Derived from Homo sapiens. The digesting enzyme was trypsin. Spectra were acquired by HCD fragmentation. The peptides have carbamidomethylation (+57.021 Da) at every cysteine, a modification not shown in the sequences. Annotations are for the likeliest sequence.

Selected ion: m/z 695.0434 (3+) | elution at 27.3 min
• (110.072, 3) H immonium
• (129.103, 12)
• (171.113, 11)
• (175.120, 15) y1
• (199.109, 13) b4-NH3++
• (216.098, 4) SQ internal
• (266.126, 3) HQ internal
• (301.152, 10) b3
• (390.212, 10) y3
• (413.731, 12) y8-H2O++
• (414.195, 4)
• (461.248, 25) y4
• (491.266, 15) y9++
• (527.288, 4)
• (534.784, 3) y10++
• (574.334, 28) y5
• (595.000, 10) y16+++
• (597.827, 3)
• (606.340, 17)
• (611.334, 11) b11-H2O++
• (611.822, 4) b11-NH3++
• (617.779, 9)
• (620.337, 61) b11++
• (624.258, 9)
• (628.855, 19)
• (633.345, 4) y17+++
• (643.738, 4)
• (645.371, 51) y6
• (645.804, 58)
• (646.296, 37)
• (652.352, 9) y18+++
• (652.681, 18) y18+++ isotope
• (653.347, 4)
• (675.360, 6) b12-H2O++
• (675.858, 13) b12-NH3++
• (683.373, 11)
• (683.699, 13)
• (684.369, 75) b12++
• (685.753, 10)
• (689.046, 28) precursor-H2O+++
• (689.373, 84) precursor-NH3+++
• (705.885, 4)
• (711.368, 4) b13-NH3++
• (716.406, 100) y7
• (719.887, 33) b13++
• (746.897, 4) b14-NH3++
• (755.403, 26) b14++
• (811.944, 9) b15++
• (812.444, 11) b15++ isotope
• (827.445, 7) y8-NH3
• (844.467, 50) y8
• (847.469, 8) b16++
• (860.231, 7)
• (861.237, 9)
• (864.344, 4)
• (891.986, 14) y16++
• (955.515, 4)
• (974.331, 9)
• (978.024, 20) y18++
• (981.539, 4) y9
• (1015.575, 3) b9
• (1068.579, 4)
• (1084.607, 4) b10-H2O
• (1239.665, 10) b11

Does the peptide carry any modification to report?
No, there is none to report.

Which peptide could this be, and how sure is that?
KGDIVRKSMSHQAAIASQR (firm)